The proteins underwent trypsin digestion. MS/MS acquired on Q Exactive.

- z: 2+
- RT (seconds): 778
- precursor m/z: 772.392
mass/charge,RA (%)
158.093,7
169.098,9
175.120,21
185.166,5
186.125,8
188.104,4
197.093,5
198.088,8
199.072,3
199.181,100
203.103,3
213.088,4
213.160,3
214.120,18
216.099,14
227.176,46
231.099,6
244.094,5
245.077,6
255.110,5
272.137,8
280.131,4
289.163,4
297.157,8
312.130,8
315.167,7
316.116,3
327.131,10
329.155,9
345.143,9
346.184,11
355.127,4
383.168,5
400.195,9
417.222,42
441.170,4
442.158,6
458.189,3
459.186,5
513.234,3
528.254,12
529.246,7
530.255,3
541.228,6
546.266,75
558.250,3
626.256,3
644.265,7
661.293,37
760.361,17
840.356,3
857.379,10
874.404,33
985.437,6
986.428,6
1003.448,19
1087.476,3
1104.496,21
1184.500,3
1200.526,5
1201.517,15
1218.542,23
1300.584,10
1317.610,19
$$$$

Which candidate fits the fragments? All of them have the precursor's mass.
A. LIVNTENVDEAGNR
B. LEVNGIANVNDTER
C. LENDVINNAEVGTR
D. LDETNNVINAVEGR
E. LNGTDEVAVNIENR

Best fit: A
The number of matched b and y ions is 13 for A, 1 for B, 1 for C, 1 for D and 2 for E.

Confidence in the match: secure, 99%
Fragment ions: 158.093 y1-NH3, 175.120 y1, 185.166 internal-IV-CO, 186.125 internal-VN-CO, 188.104 internal-NT-CO, 198.088 internal-NT-H2O, 199.181 a2, 203.103 internal-TE-CO, 213.088 internal-TE-H2O, 213.160 internal-IV, 214.120 internal-VN, 216.099 internal-NT, 227.176 b2, 231.099 internal-TE, 244.094 internal-EN, 245.077 internal-DE, 272.137 y2-NH3, 289.163 y2, 297.157 internal-VNT-H2O, 315.167 internal-VNT, 316.116 internal-DEA, 327.131 internal-NTE-H2O, 329.155 y3-NH3, 345.143 internal-NTE, 346.184 y3, 400.195 y4-NH3, 417.222 y4, 458.189 internal-ENVD, 459.186 internal-NTEN, 528.254 y5-H2O, 546.266 y5, 644.265 y6-NH3, 661.293 y6, 760.361 y7, 857.379 y8-NH3, 874.404 y8, 985.437 y9-H2O, 986.428 y9-NH3, 1003.448 y9, 1087.476 y10-NH3, 1104.496 y10, 1200.526 y11-H2O, 1201.517 y11-NH3, 1218.542 y11, 1300.584 y12-NH3, 1317.610 y12